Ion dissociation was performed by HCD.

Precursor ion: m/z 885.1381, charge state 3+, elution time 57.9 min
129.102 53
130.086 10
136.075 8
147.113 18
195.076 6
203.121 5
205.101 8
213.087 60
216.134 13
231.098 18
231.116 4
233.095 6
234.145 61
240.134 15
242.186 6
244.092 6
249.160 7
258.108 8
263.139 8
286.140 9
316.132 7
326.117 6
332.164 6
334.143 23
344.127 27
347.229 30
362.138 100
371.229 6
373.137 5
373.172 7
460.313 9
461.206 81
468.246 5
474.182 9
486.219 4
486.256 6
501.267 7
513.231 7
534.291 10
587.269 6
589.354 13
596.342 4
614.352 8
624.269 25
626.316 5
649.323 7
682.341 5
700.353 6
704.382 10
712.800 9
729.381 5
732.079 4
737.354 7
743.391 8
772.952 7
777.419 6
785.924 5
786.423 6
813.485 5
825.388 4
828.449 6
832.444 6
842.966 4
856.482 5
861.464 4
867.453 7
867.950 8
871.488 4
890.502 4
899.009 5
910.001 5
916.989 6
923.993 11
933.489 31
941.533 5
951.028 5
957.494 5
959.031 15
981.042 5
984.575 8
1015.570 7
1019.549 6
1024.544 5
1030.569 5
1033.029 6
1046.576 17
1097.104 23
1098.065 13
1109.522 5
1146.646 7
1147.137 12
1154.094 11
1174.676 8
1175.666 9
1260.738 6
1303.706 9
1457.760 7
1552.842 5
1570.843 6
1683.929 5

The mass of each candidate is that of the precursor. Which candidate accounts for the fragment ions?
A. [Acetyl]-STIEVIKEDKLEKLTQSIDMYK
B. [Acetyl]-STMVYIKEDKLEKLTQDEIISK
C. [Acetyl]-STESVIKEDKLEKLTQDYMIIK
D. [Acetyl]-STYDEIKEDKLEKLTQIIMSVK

Choose B, [Acetyl]-STMVYIKEDKLEKLTQDEIISK. Looking at matched b and y ions, we get 3 for A, 24 for B, 2 for C and 3 for D.

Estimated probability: 99%
Annotated peaks:
| m/z | ion |
|---|---|
| 362.138 | b3 |
| 461.206 | b4 |
| 234.145 | y2 |
| 213.087 | b2-H2O |
| 129.102 | y1-H2O |
| 933.489 | y8 |
| 347.229 | y3 |
| 344.127 | b3-H2O |
| 624.269 | b5 |
| 334.143 | a3 |
| 1097.104 | y18^2 |
| 147.113 | y1 |
| 231.098 | b2 |
| 1046.576 | y9 |
| 959.031 | y16^2 |
| 589.354 | y5 |
| 216.134 | y2-H2O |
| 1154.094 | b19^2 |
| 130.086 | y1-NH3 |
| 534.291 | int YIKE |
| 704.382 | y6 |
| 474.182 | int TQDE |
| 1303.706 | y11 |
| 460.313 | y4 |
| 205.101 | int TM-CO |
| 136.075 | immonium Y |
| 1174.676 | y10 |
| 263.139 | int VY |
| 1146.646 | y19^2 |
| 1015.570 | y17^2 |
| 501.267 | int KEDK |
| 373.172 | int KED |
| 737.354 | b6 |
| 772.952 | y13^2 |
| 233.095 | int TM |
| 1033.029 | b17^2 |
| 486.256 | int IKED |
| 832.444 | y7 |
| 332.164 | int TMV |
| 242.186 | int IK |
| 244.092 | int QD |
| 371.229 | int IKE |
| 373.137 | int QDE |
| 1109.522 | b9 |
| 203.121 | int MV-CO |
| 486.219 | int QDEI |
| 231.116 | int MV |